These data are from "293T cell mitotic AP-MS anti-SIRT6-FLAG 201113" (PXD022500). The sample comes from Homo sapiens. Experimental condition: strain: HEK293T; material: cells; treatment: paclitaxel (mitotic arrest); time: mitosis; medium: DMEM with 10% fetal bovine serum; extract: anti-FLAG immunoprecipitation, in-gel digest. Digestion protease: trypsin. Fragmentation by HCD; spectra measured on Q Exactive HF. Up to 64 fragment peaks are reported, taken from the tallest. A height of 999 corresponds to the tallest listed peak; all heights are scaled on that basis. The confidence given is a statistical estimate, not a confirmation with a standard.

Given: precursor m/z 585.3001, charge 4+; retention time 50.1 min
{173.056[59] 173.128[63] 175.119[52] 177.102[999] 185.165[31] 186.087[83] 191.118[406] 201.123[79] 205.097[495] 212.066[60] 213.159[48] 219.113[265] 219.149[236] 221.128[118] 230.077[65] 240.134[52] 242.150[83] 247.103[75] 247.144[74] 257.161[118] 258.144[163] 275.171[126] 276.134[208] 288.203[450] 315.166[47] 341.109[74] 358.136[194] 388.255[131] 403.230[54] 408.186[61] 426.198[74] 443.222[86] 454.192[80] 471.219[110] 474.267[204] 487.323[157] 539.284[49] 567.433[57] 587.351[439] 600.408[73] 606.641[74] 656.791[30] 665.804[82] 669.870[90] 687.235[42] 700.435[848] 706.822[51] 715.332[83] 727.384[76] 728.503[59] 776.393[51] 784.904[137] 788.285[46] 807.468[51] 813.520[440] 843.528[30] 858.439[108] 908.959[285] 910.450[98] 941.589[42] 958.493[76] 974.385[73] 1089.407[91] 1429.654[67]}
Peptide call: GFAFVTFDDH(cam)DSVDKIVIQK, uncertain, 45%; GFAFVTFDDHD(cam)SVDKIVIQK, outside chance, 15%; GFAFVTFDDHDSVD(cam)KIVIQK, outside chance, 5%; something unlisted, outside chance, 35%
The fragments leave the site open.
Precursor neutral mass: 2337.171 Da
Labelled peaks (top candidate):
m/z 275.171: y2
m/z 388.255: y3
m/z 487.323: y4
m/z 600.408: y5
m/z 728.503: y6
m/z 843.528: y7
m/z 669.870: y11(2+)
m/z 727.384: y12(2+)
m/z 784.904: y13(2+)
m/z 858.439: y14(2+)
m/z 908.959: y15(2+)
m/z 958.493: y16(2+)
m/z 205.097: b2
m/z 276.134: b3
m/z 257.161: y2-18
m/z 258.144: y2-17
m/z 776.393: y13-17(2+)
m/z 177.102: a2